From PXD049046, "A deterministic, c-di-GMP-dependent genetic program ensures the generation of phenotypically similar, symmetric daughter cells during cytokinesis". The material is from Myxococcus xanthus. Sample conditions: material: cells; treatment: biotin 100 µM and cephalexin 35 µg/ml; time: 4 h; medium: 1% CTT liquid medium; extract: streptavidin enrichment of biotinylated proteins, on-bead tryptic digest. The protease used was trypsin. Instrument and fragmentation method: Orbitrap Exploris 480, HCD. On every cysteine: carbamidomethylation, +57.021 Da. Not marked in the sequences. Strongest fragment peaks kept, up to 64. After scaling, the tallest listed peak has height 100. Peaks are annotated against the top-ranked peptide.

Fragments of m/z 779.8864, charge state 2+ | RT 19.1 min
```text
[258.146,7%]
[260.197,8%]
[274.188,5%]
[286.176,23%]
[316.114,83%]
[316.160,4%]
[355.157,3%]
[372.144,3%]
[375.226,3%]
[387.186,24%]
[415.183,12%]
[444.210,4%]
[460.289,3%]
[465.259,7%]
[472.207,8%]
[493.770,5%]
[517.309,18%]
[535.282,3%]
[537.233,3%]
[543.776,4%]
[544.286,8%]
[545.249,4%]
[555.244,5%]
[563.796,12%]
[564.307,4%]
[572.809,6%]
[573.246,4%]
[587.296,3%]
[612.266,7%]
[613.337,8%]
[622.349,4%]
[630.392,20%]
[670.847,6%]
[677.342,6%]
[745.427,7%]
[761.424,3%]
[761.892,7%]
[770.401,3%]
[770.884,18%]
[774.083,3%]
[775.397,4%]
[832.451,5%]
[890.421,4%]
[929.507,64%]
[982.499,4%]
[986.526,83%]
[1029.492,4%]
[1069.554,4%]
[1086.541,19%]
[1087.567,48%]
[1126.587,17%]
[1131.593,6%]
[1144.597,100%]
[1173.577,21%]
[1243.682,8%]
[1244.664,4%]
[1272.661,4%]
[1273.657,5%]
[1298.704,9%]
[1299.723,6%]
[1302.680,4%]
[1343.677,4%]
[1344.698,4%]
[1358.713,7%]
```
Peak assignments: y2 +VR at 274.188 | y4 +SV at 460.289 | y5 +G at 517.309 | y6 +L at 630.392 | y7 +D at 745.427 | y8 +S at 832.451 | y9 +P at 929.507 | y9++ at 465.259 | y10 +G at 986.526 | y10++ at 493.770 | y11 +T at 1087.567 | y11++ at 544.286 | y12 +G at 1144.597 | y12++ at 572.809 | y13 +V at 1243.682 | y14 +D at 1358.713 | b3 +AED at 316.114 | b4 +V at 415.183 | b5 +G at 472.207 | b6 +T at 573.246 | y11-H2O at 1069.554 | y11-H2O++ at 535.282 | y12-H2O at 1126.587 | y12-H2O++ at 563.796 | y13-H2O++ at 613.337 | y14-H2O++ at 670.847 | b6-H2O at 555.244 | b7-H2O at 612.266 | a4 at 387.186 | a5 at 444.210 | precursor-H2O++ at 770.884 | internal-VGT at 258.146 | internal-SVV at 286.176
Proposed peptide: AEDVGTGPSDLGSVVR
Probability correct: 0.99
PTMs: none; Theoretical neutral mass: 1557.7635 Da; Precursor mass error: -3.3 ppm; Intensity explained: 79%; Bonds covered: 12 of 15; Measured neutral mass: 1557.758 Da; Residues the ladder does not order: A1-E2, S13-V14, V15-R16